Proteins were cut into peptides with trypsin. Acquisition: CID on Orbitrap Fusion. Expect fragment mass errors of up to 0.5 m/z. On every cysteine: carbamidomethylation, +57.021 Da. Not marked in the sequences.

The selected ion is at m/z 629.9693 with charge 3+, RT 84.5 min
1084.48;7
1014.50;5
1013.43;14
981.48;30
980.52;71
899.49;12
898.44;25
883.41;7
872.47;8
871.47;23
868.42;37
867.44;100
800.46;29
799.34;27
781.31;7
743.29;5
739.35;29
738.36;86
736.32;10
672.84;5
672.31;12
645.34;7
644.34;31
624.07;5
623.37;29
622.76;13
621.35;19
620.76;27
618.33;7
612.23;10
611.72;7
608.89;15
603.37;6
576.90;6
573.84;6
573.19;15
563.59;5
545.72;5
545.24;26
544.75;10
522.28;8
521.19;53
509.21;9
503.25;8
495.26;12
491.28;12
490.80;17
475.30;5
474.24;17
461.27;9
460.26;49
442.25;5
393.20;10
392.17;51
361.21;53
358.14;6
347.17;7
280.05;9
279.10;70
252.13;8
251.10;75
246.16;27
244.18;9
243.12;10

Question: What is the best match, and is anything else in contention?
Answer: M[+15.9949]AQFTHWVAGVVADDPK
Match confidence: 0.99

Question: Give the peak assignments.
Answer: y2 at 244.18, y4 at 474.24, y5 at 545.24, y6 at 644.34, y7 at 743.29, y8 at 800.46, b3 at 347.17, b8++ at 509.21, b9++ at 544.75, b10++ at 573.19, b11++ at 622.76, b12++ at 672.31, y9 or b16++ at 871.47, p-H2O+++ at 624.07, y4 isotope at 475.30, y6 isotope at 645.34